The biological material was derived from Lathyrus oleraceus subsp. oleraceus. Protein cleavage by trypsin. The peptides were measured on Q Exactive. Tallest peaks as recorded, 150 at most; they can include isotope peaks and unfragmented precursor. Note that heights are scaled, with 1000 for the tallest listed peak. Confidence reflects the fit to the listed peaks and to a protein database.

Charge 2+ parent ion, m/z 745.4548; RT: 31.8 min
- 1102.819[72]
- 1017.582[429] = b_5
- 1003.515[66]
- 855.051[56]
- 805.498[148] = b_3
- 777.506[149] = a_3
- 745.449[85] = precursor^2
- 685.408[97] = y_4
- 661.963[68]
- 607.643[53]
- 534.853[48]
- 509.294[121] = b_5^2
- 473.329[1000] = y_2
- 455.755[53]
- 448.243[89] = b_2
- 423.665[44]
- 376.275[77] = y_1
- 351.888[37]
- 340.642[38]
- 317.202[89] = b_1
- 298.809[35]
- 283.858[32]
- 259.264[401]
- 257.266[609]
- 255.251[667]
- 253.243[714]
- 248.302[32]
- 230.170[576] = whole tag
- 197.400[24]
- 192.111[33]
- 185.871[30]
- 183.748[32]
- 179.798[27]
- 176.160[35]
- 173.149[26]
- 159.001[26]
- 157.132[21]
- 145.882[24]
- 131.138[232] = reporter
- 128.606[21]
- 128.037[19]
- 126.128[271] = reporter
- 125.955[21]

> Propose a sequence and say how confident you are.
[TMT6plex]-SMK[TMT6plex]PDPK[TMT6plex]
Chance of being right: 95%

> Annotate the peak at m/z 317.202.
m/z 317.202 is b_1: the first residue (S), charge 1+.

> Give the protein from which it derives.
thioredoxin-dependent peroxiredoxin (KIW84_031243, A0A9D4XUG1, Pisum sativum), residues 249 to 255; it is shared, with other genes numbering 2.

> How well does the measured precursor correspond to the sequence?
That is an error of +0.5 ppm, since the calculated m/z is 745.4544.